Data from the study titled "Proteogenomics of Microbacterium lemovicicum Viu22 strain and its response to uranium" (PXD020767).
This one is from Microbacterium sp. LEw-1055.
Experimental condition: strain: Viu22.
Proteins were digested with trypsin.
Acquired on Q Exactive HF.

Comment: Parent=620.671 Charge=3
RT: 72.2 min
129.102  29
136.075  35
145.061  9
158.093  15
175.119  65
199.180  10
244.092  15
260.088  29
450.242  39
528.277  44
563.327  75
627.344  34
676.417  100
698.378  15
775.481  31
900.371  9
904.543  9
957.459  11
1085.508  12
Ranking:
1) KGDGAVVASGDQVLIQFR [near certain]
Modified residues: none
Molecular formula: C81H134N24O26
Theoretical neutral mass: 1858.9901 Da
Explained intensity: 84%
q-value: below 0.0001
Neutral mass: 1858.991 Da
Order taken from the database: K1-V6, S9-D11, Q16-F17
Explained peaks:
175.119,y_1
450.242,y_3
563.327,y_4
676.417,y_5
775.481,y_6
528.277,b_6
627.344,b_7
698.378,b_8
957.459,b_11
1085.508,b_12
158.093,y_1-NH3
145.061,SG internal
244.092,DQ internal
260.088,SGD internal